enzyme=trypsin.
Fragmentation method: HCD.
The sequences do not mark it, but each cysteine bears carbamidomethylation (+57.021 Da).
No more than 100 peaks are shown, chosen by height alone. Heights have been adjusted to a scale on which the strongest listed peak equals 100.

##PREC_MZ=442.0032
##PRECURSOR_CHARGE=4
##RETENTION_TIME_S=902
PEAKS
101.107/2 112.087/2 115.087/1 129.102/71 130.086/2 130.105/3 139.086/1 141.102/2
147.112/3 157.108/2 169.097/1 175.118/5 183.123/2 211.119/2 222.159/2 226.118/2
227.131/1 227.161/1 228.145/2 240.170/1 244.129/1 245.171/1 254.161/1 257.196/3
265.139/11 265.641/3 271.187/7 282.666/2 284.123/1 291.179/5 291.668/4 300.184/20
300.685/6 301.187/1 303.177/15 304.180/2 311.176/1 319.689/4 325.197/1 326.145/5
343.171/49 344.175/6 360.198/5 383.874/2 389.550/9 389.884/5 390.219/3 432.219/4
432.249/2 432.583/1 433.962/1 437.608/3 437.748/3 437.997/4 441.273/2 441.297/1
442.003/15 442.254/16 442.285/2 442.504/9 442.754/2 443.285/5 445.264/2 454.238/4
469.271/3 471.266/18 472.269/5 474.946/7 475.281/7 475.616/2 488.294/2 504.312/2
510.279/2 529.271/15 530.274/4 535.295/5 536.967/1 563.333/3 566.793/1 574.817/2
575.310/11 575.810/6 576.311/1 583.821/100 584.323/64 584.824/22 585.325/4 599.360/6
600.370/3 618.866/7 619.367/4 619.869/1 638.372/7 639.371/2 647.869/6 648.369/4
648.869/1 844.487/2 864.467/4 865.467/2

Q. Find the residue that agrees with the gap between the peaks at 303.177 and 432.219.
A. The gap equals 129.042 and corresponds to glutamate (E), which has a residue mass of 129.043.

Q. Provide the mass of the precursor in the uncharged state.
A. Multiplying (m/z − 1.00728) by 4 gives a neutral mass of 1763.984 Da.

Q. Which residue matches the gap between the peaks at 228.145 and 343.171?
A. Taking the difference yields 115.026, in agreement with aspartate (D), residue mass 115.027.

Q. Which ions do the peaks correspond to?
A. 101.107 = imm. K, 112.087 = imm. R-NH3, 141.102 = internal-PA-CO, 157.108 = y1-H2O, 169.097 = internal-PA, 175.118 = y1, 211.119 = b2-NH3, 227.131 = b4-H2O++, 228.145 = b2, 244.129 = internal-DK, 257.196 = internal-KK, 265.139 = y4++, 265.641 = y4++ iso1, 291.179 = b5-H2O++, 291.668 = b5-NH3++, 300.184 = b5++, 300.685 = b5++ iso1, 301.187 = b5++ iso2, 303.177 = y2, 304.180 = y2 iso1, 325.197 = internal-PAR, 326.145 = b3-NH3, 343.171 = b3, 344.175 = b3 iso1, 389.550 = y10+++, 389.884 = y10+++ iso1, 390.219 = y10+++ iso2, 432.219 = y3, 432.249 = y11+++, 432.583 = y11+++ iso1, 437.748 = precursor-NH3++++, 437.997 = precursor-NH3++++ iso1, 442.003 = precursor++++, 442.254 = precursor++++ iso1, 442.504 = precursor++++ iso2, 442.754 = precursor++++ iso3, 445.264 = b12+++, 454.238 = b4-NH3, 471.266 = b4, 472.269 = b4 iso1, 474.946 = y12+++, 475.281 = y12+++ iso1, 475.616 = y12+++ iso2, 510.279 = internal-PARGQ, 529.271 = y4, 530.274 = y4 iso1, 535.295 = y9++, 536.967 = y14+++, 574.817 = y10-H2O++, 575.310 = y10-NH3++, 575.810 = y10-NH3++ iso1, 576.311 = y10-NH3++ iso2, 583.821 = y10++, 584.323 = y10++ iso1, 584.824 = y10++ iso2, 585.325 = y10++ iso3, 599.360 = b5, 618.866 = b11++, 619.367 = b11++ iso1, 619.869 = b11++ iso2, 638.372 = internal-PARGQK, 639.371 = internal-PARGQK iso1, 647.869 = y11++, 648.369 = y11++ iso1, 648.869 = y11++ iso2

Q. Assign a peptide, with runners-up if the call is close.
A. {"RADKKPARGQKPEQR": 0.99}

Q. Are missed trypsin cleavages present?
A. After R1, K4 and R8; 3 in total.

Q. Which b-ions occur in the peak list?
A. b2, b3, b4, b5, b11 and b12.

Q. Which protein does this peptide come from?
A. Histone H1.10 (H1-10, Q92522), residues 156 to 170.

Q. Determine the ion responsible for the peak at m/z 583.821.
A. mz=583.821; ion=y10++; description=the last 10 residues (PARGQKPEQR), charge 2+